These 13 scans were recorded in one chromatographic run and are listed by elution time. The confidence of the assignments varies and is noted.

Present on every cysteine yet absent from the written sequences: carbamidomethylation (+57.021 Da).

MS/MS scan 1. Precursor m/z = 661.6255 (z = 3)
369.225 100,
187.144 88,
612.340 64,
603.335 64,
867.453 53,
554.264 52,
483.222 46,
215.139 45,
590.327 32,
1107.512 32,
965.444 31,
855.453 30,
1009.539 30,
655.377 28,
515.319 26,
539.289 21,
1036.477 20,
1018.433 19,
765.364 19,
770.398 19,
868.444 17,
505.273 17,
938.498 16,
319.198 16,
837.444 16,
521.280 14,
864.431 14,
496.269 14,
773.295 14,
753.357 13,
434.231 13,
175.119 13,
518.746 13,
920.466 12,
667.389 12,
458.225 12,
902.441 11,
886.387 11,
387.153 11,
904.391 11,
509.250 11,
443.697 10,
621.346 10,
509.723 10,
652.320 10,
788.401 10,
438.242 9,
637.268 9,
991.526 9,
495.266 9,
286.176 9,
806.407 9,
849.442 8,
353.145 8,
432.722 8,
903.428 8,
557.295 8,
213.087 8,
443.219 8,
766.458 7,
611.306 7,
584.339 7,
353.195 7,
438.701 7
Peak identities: y(3) +TAK (319.20); y(5) +PV (515.32); y(7) +AS[Phospho] (753.36); y(9) +PD (965.44); y(9) 2+ (483.22); b(3) +KSH (353.20); b(8) (904.39); b(9) +N (1018.43); b(9) 2+ (509.72); y(6)-H3PO4 (584.34); y(7)-H3PO4 (655.38); y(9)-H3PO4 (867.45); y(9)-H3PO4 2+ (434.23); b(5)-H3PO4 (509.25); b(7)-H2O (773.30); b(7)-H2O 2+ (387.15); b(8)-H2O (886.39); b(8)-H2O 2+ (443.70); b(9)-H3PO4 (920.47)
Peptide call: KSHSS[Phospho]PSLNPDAS[Phospho]PVTAK [moderate, 70%]; or KSHS[Phospho]SPSLNPDAS[Phospho]PVTAK [very weak, 25%]
Too few site-determining ions to place the modification firmly.
Source protein: PH and SEC7 domain-containing protein 3 (Psd3, Q2PFD7); Protein positions: 997-1014

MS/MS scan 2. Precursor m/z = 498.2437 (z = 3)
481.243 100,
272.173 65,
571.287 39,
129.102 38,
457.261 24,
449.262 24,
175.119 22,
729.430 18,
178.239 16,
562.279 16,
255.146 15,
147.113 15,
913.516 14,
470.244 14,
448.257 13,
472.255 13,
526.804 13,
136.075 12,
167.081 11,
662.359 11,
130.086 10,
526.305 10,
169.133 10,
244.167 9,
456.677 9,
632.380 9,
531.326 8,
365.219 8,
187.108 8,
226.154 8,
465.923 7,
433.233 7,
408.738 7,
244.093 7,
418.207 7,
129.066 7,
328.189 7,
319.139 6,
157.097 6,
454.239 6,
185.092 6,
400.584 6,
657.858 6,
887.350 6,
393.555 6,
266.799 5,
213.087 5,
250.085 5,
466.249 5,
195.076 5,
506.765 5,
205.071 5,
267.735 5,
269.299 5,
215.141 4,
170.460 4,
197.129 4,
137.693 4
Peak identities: y(1) +K (147.11); y(4) +LDR (531.33); y(5) +T (632.38); y(6) +P (729.43); y(6) 2+ (365.22); y(7) 2+ +S (408.74); y(8) +P (913.52); y(8) 2+ (457.26); y(1)-H2O (129.10); y(1)-NH3 (130.09); y(8)-H2O 2+ (448.26)
Peptide call: ESS[Phospho]PVPSPTLDRK [moderate, 70%]; or ES[Phospho]SPVPSPTLDRK [very weak, 20%]
Too few site-determining ions to place the modification firmly.
Source protein: Spectrin beta chain, non-erythrocytic 1 (Sptbn1, Q62261); Protein positions: 2162-2174

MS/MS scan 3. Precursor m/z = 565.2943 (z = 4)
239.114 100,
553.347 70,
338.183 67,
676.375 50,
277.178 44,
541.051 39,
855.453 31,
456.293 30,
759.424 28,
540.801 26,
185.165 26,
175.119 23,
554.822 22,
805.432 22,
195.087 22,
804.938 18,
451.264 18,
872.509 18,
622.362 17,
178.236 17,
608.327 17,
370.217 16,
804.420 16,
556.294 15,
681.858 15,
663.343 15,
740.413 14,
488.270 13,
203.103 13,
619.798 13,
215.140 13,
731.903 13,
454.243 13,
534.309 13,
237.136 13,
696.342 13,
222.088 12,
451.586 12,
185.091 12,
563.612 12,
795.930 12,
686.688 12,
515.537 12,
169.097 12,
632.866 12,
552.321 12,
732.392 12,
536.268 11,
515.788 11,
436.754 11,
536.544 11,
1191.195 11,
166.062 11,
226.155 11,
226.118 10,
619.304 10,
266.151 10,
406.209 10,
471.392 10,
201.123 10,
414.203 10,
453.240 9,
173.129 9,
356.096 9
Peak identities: y(1) +R (175.12); y(4) +PAI (456.29); y(5) +P (553.35); y(5) 2+ (277.18); y(12) 2+ (681.86); b(2) +TH (239.11); b(3) +V (338.18); b(4) +L (451.26); b(5) +T (552.32); y(6)-H3PO4 (622.36); y(7)-H3PO4 (759.42); y(8)-H3PO4 (872.51); y(8)-H3PO4 2+ (436.75); y(10)-H3PO4 2+ (554.82); y(12)-H3PO4 2+ (632.87); y(14)-H3PO4 2+ (740.41); y(15)-H3PO4 2+ (804.94); y(16)-H3PO4 2+ (855.45); b(5)-H2O (534.31); b(6)-H2O (663.34); b(15)-H3PO4 2+ (804.42); precursor-H3PO4 4+ (540.80); int PA (169.10); int LT (215.14); int HV (237.14); int PPA (266.15); precursor-H3PO4 4+ M+1 (541.05); y(15)-H3PO4 2+ M+1 (805.43)
Peptide call: THVLTEQSGVHVLHS[Phospho]PPAIR [very strong, 99%]
Elemental formula: C96H157N30O31P; Intensity explained: 60%; Source protein: Microtubule cross-linking factor 1 (Mtcl1, Q3UHU5); Protein positions: 1487-1506

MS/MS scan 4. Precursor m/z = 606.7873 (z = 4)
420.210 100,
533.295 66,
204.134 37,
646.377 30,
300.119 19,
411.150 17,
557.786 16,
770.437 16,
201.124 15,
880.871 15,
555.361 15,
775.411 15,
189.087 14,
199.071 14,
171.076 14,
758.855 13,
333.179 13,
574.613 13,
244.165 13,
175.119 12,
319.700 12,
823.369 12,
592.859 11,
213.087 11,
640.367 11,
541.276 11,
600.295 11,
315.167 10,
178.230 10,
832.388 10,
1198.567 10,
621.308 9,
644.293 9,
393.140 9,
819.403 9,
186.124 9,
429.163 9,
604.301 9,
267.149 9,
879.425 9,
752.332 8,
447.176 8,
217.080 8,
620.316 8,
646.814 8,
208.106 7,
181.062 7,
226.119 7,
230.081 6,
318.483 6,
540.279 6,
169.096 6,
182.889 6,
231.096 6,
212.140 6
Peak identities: y(2) +GK (204.13); y(3) +E (333.18); y(4) +S (420.21); y(5) +I (533.30); y(5) 2+ (267.15); y(6) +L (646.38); y(7) +E (775.41); b(2) +ES (217.08); b(4) +TE (447.18); y(2)-H2O (186.12); y(3)-H2O (315.17); b(2)-H2O (199.07); b(3)-H2O (300.12); b(4)-H2O (429.16); b(14)-NH3 2+ (752.33); b(16)-H2O 2+ (880.87); a(2) (189.09); int VT (201.12); int TE-H2O (213.09); int TE (231.10)
Peptide call: ESTESS[Phospho]PGKHLVTSEELISEGK [weak, 45%]; or ESTESSPGKHLVTS[Phospho]EELISEGK [very weak, 15%]; or ESTESSPGKHLVT[Phospho]SEELISEGK [very weak, 15%]; or ESTES[Phospho]SPGKHLVTSEELISEGK [very weak, 5%]; or none of these [very weak, 20%]
Too few site-determining ions to place the modification firmly.
Source protein: ADP-sugar pyrophosphatase (Nudt5, Q9JKX6); Protein positions: 5-26

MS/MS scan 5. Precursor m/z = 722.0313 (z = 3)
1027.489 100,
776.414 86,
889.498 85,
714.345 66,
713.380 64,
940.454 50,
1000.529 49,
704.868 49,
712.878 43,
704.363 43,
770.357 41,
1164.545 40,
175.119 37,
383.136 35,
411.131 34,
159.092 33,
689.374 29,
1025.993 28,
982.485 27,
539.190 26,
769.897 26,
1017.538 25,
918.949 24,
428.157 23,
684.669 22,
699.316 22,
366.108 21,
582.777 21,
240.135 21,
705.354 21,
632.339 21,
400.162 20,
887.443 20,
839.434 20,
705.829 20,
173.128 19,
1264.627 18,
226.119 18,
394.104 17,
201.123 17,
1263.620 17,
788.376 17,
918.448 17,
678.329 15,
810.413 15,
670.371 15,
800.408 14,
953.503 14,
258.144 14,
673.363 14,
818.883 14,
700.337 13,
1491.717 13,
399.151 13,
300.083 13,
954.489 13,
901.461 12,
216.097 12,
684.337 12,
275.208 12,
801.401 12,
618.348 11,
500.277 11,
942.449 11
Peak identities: y(1) +R (175.12); y(5) (699.32); y(6) +A (770.36); y(8) +GL (940.45); y(9) +S (1027.49); y(10) +H (1164.55); y(10) 2+ (582.78); y(11) +V (1263.62); y(13) +DI (1491.72); y(14) 2+ +K (810.41); y(16) 2+ +SE (918.45); y(18) 2+ +GA (982.49); y(19) 2+ +S (1025.99); y(19) 3+ (684.34); b(2) +IS (201.12); b(3) +G (258.14); b(8) (788.38); b(9) +I (901.46); b(10) +V (1000.53); y(14)-H2O 2+ (801.40); b(3)-H2O (240.14); b(13)-NH3 (1264.63); a(2) (173.13); int SGA (216.10); y(19) 3+ M+1 (684.67); y(16) 2+ M+1 (918.95)
Peptide call: ISGASEKDIVHSGLAYTMER [very strong, 99%]
Elemental formula: C92H150N26O32S; Intensity explained: 40%; Source protein: Glutamate dehydrogenase 1, mitochondrial (Glud1, P26443); Protein positions: 497-516

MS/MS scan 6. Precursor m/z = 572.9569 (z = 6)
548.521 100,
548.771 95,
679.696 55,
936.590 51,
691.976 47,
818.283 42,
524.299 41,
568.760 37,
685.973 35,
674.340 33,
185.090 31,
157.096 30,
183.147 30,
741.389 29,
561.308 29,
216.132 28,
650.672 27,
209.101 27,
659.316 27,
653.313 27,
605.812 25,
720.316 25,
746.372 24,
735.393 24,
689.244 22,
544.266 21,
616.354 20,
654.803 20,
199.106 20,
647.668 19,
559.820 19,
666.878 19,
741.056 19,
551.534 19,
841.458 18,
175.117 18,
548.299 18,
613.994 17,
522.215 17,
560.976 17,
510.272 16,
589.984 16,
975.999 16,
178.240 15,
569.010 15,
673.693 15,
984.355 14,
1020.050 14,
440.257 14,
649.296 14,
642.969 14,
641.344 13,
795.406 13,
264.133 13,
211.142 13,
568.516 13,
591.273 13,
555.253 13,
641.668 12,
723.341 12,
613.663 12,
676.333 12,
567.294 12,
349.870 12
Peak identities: y(1) +R (175.12); y(8) 2+ (440.26); y(10) 2+ +PA (524.30); y(10) 3+ (349.87); y(11) 2+ +A (559.82); y(12) 2+ +L (616.35); y(13) 2+ +T (666.88); y(16) 3+ +PNH (560.98); y(17) 3+ +S (589.98); y(18) 3+ +A (613.66); y(20) 3+ +PT (679.70); y(22) 3+ +PS (741.06); b(2) +TP (199.11); b(6) (689.24); b(7) +E (818.28); b(6)-H3PO4 (591.27); b(7)-H3PO4 (720.32); b(9)-H2O (984.36); y(16) 3+ M+1 (561.31); y(18) 3+ M+1 (613.99); y(22) 3+ M+1 (741.39)
Peptide call: TPS[Phospho]PPEEPSPLPSPTASPNHTLAPASPAPVRPR [moderate, 65%]; or T[Phospho]PSPPEEPSPLPSPTASPNHTLAPASPAPVRPR [very weak, 15%]; or none of these [very weak, 20%]
Too few site-determining ions to place the modification firmly.

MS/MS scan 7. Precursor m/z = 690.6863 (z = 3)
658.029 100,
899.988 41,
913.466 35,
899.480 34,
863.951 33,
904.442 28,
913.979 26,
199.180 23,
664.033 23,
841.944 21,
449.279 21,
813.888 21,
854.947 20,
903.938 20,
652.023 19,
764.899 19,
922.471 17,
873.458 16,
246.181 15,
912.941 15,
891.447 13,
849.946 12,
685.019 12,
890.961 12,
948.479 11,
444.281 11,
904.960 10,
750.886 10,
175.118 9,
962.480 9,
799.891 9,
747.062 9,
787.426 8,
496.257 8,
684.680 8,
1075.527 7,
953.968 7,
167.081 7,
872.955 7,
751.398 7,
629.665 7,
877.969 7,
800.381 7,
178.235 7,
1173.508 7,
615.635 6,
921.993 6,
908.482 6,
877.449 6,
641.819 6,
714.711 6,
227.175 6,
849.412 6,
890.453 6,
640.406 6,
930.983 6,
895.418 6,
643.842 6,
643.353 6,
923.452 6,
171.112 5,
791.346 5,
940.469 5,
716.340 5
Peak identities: y(2) +VK (246.18); y(4) +PT (444.28); y(6) +PV (640.41); y(8) 2+ +TR (449.28); y(11) 2+ +MEE (643.84); b(2) +LL (227.18); b(9) (1173.51); b(13) 2+ (813.89); b(15) 2+ +PT (912.94); b(16) 2+ +V (962.48); y(15)-H3PO4 2+ (873.46); b(9)-H3PO4 (1075.53); b(13)-H3PO4 2+ (764.90); b(15)-H3PO4 2+ (863.95); b(15)-H2O 2+ (903.94); b(16)-NH3 2+ (953.97); a(2) (199.18); precursor-H3PO4 3+ (658.03); precursor-H2O 3+ (684.68); precursor-H2O 3+ M+1 (685.02); b(15)-H2O 2+ M+1 (904.44)
Peptide call: LLS[Phospho]FRSMEETRPVPTVK [weak, 45%]; or LLSFRS[Phospho]MEETRPVPTVK [weak, 45%]
Too few site-determining ions to place the modification firmly.
Source protein: Zinc finger ZZ-type and EF-hand domain-containing protein 1 (Zzef1, Q5SSH7); Protein positions: 1533-1549

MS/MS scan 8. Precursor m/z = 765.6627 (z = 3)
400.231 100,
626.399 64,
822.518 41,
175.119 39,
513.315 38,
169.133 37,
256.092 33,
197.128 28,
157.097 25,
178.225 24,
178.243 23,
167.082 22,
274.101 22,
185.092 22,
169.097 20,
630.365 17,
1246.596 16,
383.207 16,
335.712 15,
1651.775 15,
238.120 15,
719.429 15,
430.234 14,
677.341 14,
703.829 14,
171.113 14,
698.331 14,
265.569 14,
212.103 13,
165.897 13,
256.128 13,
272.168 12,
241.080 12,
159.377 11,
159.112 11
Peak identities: y(1) +R (175.12); y(4) +PGA (400.23); y(5) +I (513.32); y(6) +L (626.40); y(8) +PV (822.52); b(3) +DSA (274.10); y(4)-NH3 (383.21); b(3)-H2O (256.09); int PV-CO (169.13); int PV (197.13)
Peptide call: DSALQDTDDS[Phospho]DDDPVLIPGAR [weak, 55%]; or DSALQDT[Phospho]DDSDDDPVLIPGAR [very weak, 25%]; or DS[Phospho]ALQDTDDSDDDPVLIPGAR [very weak, 5%]
Too few site-determining ions to place the modification firmly.
Source protein: DDB1- and CUL4-associated factor 6 (Dcaf6, Q9DC22); Protein positions: 664-684

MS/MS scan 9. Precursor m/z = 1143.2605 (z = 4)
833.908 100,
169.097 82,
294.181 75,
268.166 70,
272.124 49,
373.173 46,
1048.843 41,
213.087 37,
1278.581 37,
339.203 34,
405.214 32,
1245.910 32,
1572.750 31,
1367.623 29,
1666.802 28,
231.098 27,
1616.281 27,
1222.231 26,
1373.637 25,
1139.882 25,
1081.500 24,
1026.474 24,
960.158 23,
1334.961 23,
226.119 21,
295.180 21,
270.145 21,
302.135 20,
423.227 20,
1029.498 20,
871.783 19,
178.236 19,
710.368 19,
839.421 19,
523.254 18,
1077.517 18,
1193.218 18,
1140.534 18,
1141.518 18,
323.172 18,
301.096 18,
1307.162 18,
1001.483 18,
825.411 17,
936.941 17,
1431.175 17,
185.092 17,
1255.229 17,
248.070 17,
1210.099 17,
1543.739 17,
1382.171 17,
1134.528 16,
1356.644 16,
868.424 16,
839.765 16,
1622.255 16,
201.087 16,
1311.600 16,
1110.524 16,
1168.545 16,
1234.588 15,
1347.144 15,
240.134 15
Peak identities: y(2) +FK (294.18); y(3) +E (423.23); y(6) +SSL (710.37); y(7) +E (839.42); y(14) (1666.80); y(14) 2+ (833.91); y(35) 3+ (1367.62); b(3) +AAE (272.12); b(4) +T (373.17); y(3)-H2O (405.21); y(15)-H3PO4 2+ (868.42); y(16)-H3PO4 2+ (936.94); y(19)-H2O 2+ (1141.52); y(23)-H3PO4 2+ (1347.14); b(6)-H2O (523.25); int PAV (268.17); int TPA (270.15); int AET (302.14); int PAVA (339.20)
Peptide call: AAETPAVASCWSGPQVS[Phospho]PEHKELSHS[Phospho]PPRENSFESSLEFK [weak, 45%]; or AAETPAVAS[Phospho]CWSGPQVSPEHKELSHS[Phospho]PPRENSFESSLEFK [very weak, 20%]; or AAETPAVASCWS[Phospho]GPQVSPEHKELSHS[Phospho]PPRENSFESSLEFK [very weak, 10%]; or none of these [very weak, 25%]
Too few site-determining ions to place the modification firmly.

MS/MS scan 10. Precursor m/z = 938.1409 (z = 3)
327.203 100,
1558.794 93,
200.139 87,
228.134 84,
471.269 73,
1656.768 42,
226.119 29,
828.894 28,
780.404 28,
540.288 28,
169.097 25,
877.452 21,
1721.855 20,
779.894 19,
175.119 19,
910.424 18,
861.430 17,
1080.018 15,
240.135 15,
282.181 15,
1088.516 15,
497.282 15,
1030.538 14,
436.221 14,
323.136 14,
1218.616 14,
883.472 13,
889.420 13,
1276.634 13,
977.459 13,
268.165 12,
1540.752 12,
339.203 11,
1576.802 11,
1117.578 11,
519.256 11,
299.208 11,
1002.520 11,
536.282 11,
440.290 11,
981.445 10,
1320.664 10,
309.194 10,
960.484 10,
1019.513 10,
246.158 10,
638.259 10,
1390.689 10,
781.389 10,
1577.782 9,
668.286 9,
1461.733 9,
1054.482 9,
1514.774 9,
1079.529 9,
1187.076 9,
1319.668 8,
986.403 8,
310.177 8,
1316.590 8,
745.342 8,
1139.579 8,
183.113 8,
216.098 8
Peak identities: y(1) +R (175.12); y(2) +A (246.16); y(4) +PQ (471.27); y(5) +S[Phospho] (638.26); y(8) +SQK (981.45); y(11) +TSF (1316.59); y(15) (1656.77); y(15) 2+ (828.89); y(16) 2+ +Y (910.42); y(20) 2+ (1079.53); y(22) 2+ +TN (1187.08); b(2) +NL (228.13); b(3) +V (327.20); b(4) +L (440.29); b(25) 2+ (1319.67); y(5)-H3PO4 (540.29); y(8)-H3PO4 (883.47); y(9)-H3PO4 (1030.54); y(10)-H3PO4 (1117.58); y(11)-H3PO4 (1218.62); y(13)-H3PO4 (1390.69); y(14)-H3PO4 (1461.73); y(15)-H3PO4 (1558.79); y(15)-H3PO4 2+ (779.89); y(16)-H3PO4 (1721.86); y(16)-H3PO4 2+ (861.43); b(3)-H2O (309.19); b(3)-NH3 (310.18); a(2) (200.14); a(3) (299.21); int PA (169.10); int TN (216.10); int PQ (226.12); int PAA (240.14); int PAL (282.18); int GPAL (339.20)
Peptide call: NLVLTNGPALYPAATTSFSQKS[Phospho]PQAR [very strong, 99%]
Elemental formula: C121H195N34O41P; Intensity explained: 73%; Source protein: Protein FAM163B (Fam163b, Q8BUM6); Protein positions: 63-88

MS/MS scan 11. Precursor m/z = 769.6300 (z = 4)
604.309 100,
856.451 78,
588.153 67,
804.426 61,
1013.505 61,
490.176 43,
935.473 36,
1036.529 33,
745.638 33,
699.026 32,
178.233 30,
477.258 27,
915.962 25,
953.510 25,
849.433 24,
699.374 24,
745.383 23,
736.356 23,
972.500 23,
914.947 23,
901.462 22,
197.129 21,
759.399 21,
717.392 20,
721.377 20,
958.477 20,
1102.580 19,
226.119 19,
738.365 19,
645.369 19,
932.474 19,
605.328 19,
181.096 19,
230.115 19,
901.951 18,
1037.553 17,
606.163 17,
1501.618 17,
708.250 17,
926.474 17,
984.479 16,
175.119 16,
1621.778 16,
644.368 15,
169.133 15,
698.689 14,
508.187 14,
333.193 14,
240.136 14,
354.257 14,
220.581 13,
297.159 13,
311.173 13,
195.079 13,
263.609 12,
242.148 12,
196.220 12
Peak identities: y(1) +R (175.12); y(5) (644.37); y(6) +D (759.40); y(7) +P (856.45); y(8) +P (953.51); y(8) 2+ (477.26); b(15) 2+ (914.95)
Peptide call: NAENFDRFFTRHPPVLT[Phospho]PPDQEVIR [strong, 90%]
Elemental formula: C135H204N39O42P; Intensity explained: 15%; Source protein: Isoform Beta-II of Protein kinase C beta type (Prkcb, P68404-2); Protein positions: 625-649

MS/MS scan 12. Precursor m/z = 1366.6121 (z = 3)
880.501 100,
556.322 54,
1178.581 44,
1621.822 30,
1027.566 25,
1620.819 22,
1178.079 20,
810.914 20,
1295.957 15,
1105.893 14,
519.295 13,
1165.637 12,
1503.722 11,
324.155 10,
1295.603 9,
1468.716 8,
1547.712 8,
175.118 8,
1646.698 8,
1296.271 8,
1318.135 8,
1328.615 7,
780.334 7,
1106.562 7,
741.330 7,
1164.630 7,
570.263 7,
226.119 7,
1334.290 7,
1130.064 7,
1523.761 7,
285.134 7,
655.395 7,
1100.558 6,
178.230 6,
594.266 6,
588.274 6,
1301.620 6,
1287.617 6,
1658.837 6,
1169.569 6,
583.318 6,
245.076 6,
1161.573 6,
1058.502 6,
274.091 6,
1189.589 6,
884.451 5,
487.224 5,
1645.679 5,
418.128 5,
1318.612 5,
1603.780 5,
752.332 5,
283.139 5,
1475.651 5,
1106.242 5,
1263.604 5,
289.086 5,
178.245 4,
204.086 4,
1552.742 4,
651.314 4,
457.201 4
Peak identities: y(1) +R (175.12); y(6) (556.32); y(7) +V (655.40); y(9) +PQ (880.50); y(10) +F (1027.57); y(11) +H (1164.63); y(16) (1523.76); y(17) +P (1620.82); y(17) 2+ (810.91); y(18) 2+ +F (884.45); y(23) 2+ (1178.08); y(28) 2+ (1468.72); b(2) +[Acetyl]-MD (289.09); b(3) +E (418.13); y(17)-NH3 (1603.78); y(23)-NH3 2+ (1169.57); b(14)-H3PO4 (1645.68); int QP (226.12); int DE (245.08); int PGGA (283.14); int HF (285.13); int PPE (324.16); int PSGSGA (457.20); y(23) 2+ M+1 (1178.58); y(17) M+1 (1621.82)
Peptide call: [Acetyl]-MDETS[Phospho]PLVS[Phospho]PERAQPPEYTFPSGSGAHFPQVPGGAVR [moderate, 70%]; or [Acetyl]-MDET[Phospho]SPLVS[Phospho]PERAQPPEYTFPSGSGAHFPQVPGGAVR [very weak, 10%]; or [Acetyl]-MDET[Phospho]S[Phospho]PLVSPERAQPPEYTFPSGSGAHFPQVPGGAVR [very weak, 5%]
Too few site-determining ions to place the modification firmly.
Source protein: Phosphatidylinositol 4-kinase type 2-alpha (Pi4k2a, Q2TBE6); Protein positions: 1-37

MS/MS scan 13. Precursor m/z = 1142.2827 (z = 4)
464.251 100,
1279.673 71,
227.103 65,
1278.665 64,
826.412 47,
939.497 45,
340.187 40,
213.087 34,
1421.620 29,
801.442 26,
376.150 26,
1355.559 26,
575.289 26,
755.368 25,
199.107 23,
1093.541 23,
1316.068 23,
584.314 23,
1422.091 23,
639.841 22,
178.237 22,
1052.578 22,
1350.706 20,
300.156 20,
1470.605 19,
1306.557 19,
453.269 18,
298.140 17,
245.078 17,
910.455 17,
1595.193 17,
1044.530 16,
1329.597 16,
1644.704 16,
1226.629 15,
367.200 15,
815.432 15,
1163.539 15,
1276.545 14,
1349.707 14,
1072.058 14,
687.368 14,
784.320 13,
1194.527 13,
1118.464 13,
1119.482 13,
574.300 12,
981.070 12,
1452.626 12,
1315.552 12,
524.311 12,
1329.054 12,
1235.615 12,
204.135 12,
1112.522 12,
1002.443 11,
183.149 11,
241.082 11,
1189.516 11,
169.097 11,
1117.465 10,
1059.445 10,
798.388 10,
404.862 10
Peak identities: y(2) +GK (204.14); y(3) +Y (367.20); y(4) +P (464.25); y(6) +YQ (755.37); y(7) +A (826.41); y(8) +I (939.50); y(9) +I (1052.58); y(11) +PE (1278.67); y(11) 2+ (639.84); y(12) +A (1349.71); b(3) +IAD (300.16); b(25) 3+ (981.07); b(28) 2+ +YIA (1644.70); y(5)-NH3 (575.29); y(16)-H2O 2+ (910.46); b(23)-H3PO4 2+ (1316.07); int APE (298.14); int PEI (340.19); int PDY (376.15); int PEII (453.27); int PEIIA (524.31); int PEIIAY (687.37); y(11) M+1 (1279.67); y(12) M+1 (1350.71)
Peptide call: IADFGM[Oxidation]CKENIWDGVTTKTFCGT[Phospho]PDYIAPEIIAYQPYGK [weak, 40%]; or IADFGM[Oxidation]CKENIWDGVT[Phospho]TKTFCGTPDYIAPEIIAYQPYGK [very weak, 15%]; or IADFGM[Oxidation]CKENIWDGVTTKT[Phospho]FCGTPDYIAPEIIAYQPYGK [very weak, 15%]; or IADFGM[Oxidation]CKENIWDGVTT[Phospho]KTFCGTPDYIAPEIIAYQPYGK [very weak, 10%]; or none of these [very weak, 20%]
Too few site-determining ions to place the modification firmly.

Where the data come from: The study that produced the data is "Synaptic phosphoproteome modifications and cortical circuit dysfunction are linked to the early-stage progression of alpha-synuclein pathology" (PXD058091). Biological source: Mus musculus. Peptides were produced with trypsin as the protease. Spectra were recorded on Orbitrap Fusion Lumos using HCD fragmentation.